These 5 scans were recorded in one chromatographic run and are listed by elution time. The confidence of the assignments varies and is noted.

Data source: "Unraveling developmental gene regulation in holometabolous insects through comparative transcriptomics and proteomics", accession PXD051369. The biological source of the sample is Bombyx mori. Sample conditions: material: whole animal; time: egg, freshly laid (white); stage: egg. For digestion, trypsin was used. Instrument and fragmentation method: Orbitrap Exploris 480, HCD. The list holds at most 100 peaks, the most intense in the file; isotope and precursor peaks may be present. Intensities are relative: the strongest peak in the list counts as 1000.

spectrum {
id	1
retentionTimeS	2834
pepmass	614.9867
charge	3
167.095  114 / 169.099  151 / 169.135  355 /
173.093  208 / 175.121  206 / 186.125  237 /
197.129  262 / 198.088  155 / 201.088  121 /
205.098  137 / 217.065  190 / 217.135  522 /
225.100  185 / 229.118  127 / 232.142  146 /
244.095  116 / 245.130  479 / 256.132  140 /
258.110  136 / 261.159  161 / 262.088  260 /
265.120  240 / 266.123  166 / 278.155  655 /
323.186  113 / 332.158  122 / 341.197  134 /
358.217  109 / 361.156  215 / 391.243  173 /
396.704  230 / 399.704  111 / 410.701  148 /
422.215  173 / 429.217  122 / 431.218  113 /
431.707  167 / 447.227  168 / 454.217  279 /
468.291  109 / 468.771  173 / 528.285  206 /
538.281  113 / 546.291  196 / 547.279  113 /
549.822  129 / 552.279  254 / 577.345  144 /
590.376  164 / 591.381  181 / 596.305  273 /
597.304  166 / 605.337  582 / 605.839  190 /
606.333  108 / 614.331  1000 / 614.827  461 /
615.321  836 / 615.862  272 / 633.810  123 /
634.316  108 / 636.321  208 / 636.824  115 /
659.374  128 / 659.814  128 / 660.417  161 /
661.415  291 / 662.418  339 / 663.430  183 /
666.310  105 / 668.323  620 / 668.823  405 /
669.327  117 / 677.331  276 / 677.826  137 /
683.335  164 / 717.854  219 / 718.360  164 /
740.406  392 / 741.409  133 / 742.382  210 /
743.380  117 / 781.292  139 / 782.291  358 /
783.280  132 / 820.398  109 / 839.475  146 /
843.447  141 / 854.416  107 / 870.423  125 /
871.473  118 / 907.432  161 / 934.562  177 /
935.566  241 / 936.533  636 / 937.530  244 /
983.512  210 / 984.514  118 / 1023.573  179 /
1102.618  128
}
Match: M[+15.9949]NVK[+57.0215]HHSPVYSVIMK 45% / M[+15.9949]NVKH[+57.0215]HSPVYSVIMK 30%
Marked peaks (top candidate):
* 198.09 = b_2-CH4SO
* 262.09 = b_2
* 278.16 = y_2
* 361.16 = b_3
* 391.24 = y_3
* 410.70 = b_6^2
* 447.23 = int(SPVY)
* 454.22 = b_7^2
* 468.77 = y_8^2
* 547.28 = int(K[+57.0215]HHS)
* 552.28 = b_9^2
* 577.35 = y_5
* 633.81 = b_10^2
* 634.32 = b_10^2 13C
* 666.31 = b_5-NH3
* 668.32 = b_11-H2O^2
* 668.82 = b_11-H2O^2 13C
* 669.33 = b_11-H2O^2 13C2
* 677.33 = b_11^2
* 677.83 = b_11^2 13C
* 683.34 = b_5
* 717.85 = b_12-H2O^2
* 718.36 = b_12-H2O^2 13C
* 740.41 = y_6
* 741.41 = y_6 13C
* 820.40 = b_6
* 839.48 = y_7
* 907.43 = b_7
* 936.53 = y_8
* 937.53 = y_8 13C
* 1023.57 = y_9

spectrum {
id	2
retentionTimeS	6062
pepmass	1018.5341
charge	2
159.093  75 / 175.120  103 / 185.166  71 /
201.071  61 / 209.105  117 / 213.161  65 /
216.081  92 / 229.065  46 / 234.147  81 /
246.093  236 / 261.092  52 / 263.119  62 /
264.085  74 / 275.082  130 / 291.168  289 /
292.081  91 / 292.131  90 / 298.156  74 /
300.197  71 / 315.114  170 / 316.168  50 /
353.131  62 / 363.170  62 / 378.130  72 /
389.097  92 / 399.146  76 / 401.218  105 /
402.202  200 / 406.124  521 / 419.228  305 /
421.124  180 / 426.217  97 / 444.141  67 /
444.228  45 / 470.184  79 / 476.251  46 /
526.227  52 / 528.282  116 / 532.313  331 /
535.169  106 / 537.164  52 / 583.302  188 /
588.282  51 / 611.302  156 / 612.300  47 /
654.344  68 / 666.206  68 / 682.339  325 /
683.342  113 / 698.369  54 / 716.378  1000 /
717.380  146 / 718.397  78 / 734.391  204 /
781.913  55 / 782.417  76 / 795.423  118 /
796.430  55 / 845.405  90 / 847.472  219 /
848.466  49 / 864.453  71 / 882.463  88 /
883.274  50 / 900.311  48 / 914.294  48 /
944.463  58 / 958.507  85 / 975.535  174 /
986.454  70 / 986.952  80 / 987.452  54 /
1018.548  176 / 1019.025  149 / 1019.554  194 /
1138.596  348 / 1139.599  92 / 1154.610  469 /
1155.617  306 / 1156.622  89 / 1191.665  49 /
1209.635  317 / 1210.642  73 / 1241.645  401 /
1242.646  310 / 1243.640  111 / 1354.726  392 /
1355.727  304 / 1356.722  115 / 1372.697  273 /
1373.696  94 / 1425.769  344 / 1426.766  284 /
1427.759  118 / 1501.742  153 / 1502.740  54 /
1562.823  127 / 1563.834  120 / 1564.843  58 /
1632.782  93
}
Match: unidentified

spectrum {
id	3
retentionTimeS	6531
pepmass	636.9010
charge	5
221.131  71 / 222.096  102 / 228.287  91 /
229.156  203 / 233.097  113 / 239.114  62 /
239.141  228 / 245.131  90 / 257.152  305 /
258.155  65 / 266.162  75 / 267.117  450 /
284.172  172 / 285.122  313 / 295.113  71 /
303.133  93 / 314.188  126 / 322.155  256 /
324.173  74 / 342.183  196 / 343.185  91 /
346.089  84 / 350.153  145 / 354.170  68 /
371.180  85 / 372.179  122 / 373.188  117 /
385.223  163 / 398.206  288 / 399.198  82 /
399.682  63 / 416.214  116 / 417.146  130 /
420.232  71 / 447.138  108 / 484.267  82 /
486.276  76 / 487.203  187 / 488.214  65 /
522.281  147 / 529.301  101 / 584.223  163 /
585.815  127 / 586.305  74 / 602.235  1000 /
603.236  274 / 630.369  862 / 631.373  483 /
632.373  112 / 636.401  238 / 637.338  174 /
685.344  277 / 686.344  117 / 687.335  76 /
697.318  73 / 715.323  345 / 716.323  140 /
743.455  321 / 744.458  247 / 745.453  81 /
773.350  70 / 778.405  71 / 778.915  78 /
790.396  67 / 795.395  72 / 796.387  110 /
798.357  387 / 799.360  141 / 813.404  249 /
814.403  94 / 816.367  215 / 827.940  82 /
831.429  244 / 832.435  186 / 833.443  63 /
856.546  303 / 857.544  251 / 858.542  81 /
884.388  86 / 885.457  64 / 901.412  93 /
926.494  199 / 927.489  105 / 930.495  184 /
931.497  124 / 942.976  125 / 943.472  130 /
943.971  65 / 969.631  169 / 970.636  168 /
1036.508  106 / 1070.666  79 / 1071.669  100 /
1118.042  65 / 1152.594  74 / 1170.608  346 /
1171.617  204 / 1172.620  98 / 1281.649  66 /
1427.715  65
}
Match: [+42.0106]-ITDDDLTMYWDDVKEQPFLQYHTHK 90%
Matched intensity: 57%
Stretches of unproven order: I1-T2, M8-W10, E15-Q16, P17-F18, H24-K25
Marked peaks:
* 229.16 = a_2
* 233.10 = int(TM)
* 239.11 = int(HT)
* 239.14 = b_2-H2O
* 245.13 = int(PF)
* 257.15 = b_2
* 258.16 = b_2 13C
* 266.16 = y_2-H2O
* 267.12 = int(MY-CO)
* 284.17 = y_2
* 295.11 = int(MY)
* 322.16 = int(YW-CO)
* 346.09 = int(DDD)
* 350.15 = int(YW)
* 354.17 = b_3-H2O
* 372.18 = b_3
* 373.19 = int(QPF)
* 385.22 = y_3
* 398.21 = y_6-H2O^2
* 417.15 = int(WDD)
* 447.14 = int(TDDD)
* 486.28 = int(QPFL)
* 487.20 = b_4
* 522.28 = y_4
* 584.22 = b_5-H2O
* 585.82 = y_9^2
* 602.24 = b_5
* 603.24 = b_5 13C
* 685.34 = y_5
* 686.34 = y_5 13C
* 697.32 = b_6-H2O
* 715.32 = b_6
* 716.32 = b_6 13C
* 778.41 = y_12^2
* 795.40 = y_6-H2O
* 796.39 = y_6-NH3
* 798.36 = b_7-H2O
* 799.36 = b_7-H2O 13C
* 813.40 = y_6
* 814.40 = y_6 13C
* 816.37 = b_7
* 827.94 = y_13^2
* 885.46 = y_14^2
* 926.49 = y_7
* 927.49 = y_7 13C
* 942.98 = y_15^2
* 943.47 = y_15^2 13C
* 943.97 = y_15^2 13C2
* 1152.59 = y_9-H2O
* 1170.61 = y_9
* 1171.62 = y_9 13C
* 1172.62 = y_9 13C2
* 1281.65 = y_10-NH3
* 1427.72 = y_11

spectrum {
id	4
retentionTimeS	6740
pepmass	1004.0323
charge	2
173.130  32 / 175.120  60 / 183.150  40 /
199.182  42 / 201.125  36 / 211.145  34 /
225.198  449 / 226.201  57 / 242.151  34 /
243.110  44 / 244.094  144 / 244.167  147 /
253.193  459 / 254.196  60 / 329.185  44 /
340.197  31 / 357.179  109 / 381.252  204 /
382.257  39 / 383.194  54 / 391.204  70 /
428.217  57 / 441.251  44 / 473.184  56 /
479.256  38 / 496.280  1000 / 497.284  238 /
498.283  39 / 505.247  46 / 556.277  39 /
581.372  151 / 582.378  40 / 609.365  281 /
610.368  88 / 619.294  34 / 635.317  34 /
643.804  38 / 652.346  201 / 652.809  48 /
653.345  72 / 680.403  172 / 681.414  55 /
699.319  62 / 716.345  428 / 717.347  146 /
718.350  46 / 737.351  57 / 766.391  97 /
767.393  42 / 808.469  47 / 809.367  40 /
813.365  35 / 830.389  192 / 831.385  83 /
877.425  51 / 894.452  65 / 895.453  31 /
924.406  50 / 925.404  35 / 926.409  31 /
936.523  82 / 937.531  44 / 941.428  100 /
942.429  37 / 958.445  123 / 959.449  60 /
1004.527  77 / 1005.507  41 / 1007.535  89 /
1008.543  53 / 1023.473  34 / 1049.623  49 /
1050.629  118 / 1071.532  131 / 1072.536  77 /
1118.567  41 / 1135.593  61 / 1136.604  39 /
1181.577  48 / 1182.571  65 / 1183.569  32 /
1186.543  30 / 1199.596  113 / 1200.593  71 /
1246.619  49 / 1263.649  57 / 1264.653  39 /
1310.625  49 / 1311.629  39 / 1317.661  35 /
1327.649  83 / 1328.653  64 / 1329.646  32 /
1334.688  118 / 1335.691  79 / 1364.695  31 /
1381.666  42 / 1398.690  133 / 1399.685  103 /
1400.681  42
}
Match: [+26.0157]-ILQDIAQQLQNPNNM[+15.9949]PK 90%
Matched intensity: 85%
Stretches of unproven order: I1-L2, P16-K17
Marked peaks:
* 225.20 = a_2
* 226.20 = a_2 13C
* 242.15 = int(LQ)
* 243.11 = int(QN)
* 244.09 = int(QD)
* 244.17 = y_2
* 253.19 = b_2
* 254.20 = b_2 13C
* 357.18 = int(LQD)
* 381.25 = b_3
* 382.26 = b_3 13C
* 391.20 = y_3
* 428.22 = int(QDIA)
* 441.25 = y_4-CH4SO
* 473.18 = int(PNNM[+15.9949])
* 479.26 = b_4-NH3
* 496.28 = b_4
* 497.28 = b_4 13C
* 498.28 = b_4 13C2
* 505.25 = y_4
* 581.37 = a_5
* 582.38 = a_5 13C
* 609.37 = b_5
* 610.37 = b_5 13C
* 619.29 = y_5
* 652.35 = y_6-CH4SO
* 653.35 = y_6-CH4SO 13C
* 680.40 = b_6
* 699.32 = y_6-NH3
* 716.35 = y_6
* 717.35 = y_6 13C
* 718.35 = y_6 13C2
* 766.39 = y_7-CH4SO
* 767.39 = y_7-CH4SO 13C
* 808.47 = b_7
* 813.37 = y_7-NH3
* 830.39 = y_7
* 831.39 = y_7 13C
* 894.45 = y_8-CH4SO
* 895.45 = y_8-CH4SO 13C
* 936.52 = b_8
* 937.53 = b_8 13C
* 941.43 = y_8-NH3
* 942.43 = y_8-NH3 13C
* 958.45 = y_8
* 959.45 = y_8 13C
* 1007.54 = y_9-CH4SO
* 1008.54 = y_9-CH4SO 13C
* 1071.53 = y_9
* 1072.54 = y_9 13C
* 1135.59 = y_10-CH4SO
* 1136.60 = y_10-CH4SO 13C
* 1182.57 = y_10-NH3
* 1183.57 = y_10-NH3 13C
* 1199.60 = y_10
* 1200.59 = y_10 13C
* 1263.65 = y_11-CH4SO
* 1264.65 = y_11-CH4SO 13C
* 1310.63 = y_11-NH3
* 1311.63 = y_11-NH3 13C
* 1327.65 = y_11
* 1328.65 = y_11 13C
* 1329.65 = y_11 13C2
* 1334.69 = y_12-CH4SO
* 1335.69 = y_12-CH4SO 13C
* 1381.67 = y_12-NH3
* 1398.69 = y_12
* 1399.69 = y_12 13C
* 1400.68 = y_12 13C2

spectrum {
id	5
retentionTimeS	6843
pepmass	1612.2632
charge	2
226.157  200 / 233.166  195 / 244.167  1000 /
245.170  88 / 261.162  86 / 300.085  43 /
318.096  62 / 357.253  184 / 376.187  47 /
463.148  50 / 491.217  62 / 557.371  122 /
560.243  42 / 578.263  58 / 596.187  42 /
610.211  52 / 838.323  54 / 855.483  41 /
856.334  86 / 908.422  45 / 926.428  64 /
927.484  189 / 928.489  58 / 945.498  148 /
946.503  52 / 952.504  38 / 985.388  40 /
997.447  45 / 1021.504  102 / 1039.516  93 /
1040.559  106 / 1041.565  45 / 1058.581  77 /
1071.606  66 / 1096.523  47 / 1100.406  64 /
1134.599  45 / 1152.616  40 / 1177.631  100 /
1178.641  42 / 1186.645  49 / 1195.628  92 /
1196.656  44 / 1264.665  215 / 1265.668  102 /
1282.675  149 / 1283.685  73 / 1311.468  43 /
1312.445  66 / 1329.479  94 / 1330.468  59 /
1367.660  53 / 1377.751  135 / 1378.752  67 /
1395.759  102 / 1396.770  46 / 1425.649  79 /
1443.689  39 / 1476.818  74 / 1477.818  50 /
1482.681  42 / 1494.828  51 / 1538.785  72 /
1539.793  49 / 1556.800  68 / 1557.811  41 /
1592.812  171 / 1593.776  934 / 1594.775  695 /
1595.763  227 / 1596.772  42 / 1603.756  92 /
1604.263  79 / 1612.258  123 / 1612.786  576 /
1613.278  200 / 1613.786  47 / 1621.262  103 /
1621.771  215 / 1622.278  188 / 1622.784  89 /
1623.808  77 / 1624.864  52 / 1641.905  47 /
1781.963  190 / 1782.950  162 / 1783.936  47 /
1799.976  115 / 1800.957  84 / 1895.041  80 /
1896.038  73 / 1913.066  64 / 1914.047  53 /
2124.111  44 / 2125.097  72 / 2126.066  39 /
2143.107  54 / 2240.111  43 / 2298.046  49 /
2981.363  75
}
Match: FIDDSYDEDNDIGT[-18.0106]FVISHIGSEDSLLPK 80%
Marked peaks:
* 226.16 = y_2-H2O
* 233.17 = a_2
* 244.17 = y_2
* 245.17 = y_2 13C
* 261.16 = b_2
* 300.09 = int(DDS-H2O)
* 318.10 = int(DDS)
* 357.25 = y_3
* 376.19 = b_3
* 491.22 = b_4
* 557.37 = y_5
* 560.24 = b_5-H2O
* 927.48 = y_9-H2O
* 928.49 = y_9-H2O 13C
* 945.50 = y_9
* 946.50 = y_9 13C
* 985.39 = b_8
* 1058.58 = y_10
* 1100.41 = b_9
* 1177.63 = y_11-H2O
* 1178.64 = y_11-H2O 13C
* 1264.67 = y_12-H2O
* 1265.67 = y_12-H2O 13C
* 1282.68 = y_12
* 1283.69 = y_12 13C
* 1311.47 = b_11-H2O
* 1329.48 = b_11
* 1377.75 = y_13-H2O
* 1378.75 = y_13-H2O 13C
* 1395.76 = y_13
* 1396.77 = y_13 13C
* 1476.82 = y_14-H2O
* 1477.82 = y_14-H2O 13C
* 1494.83 = y_14
* 1603.76 = precursor-NH3^2
* 1604.26 = precursor-NH3^2 13C
* 1612.26 = precursor^2
* 1624.86 = y_15-NH3
* 1641.91 = y_15
* 1781.96 = y_17
* 1895.04 = y_18
* 1896.04 = y_18 13C
* 2124.11 = y_20
* 2125.10 = y_20 13C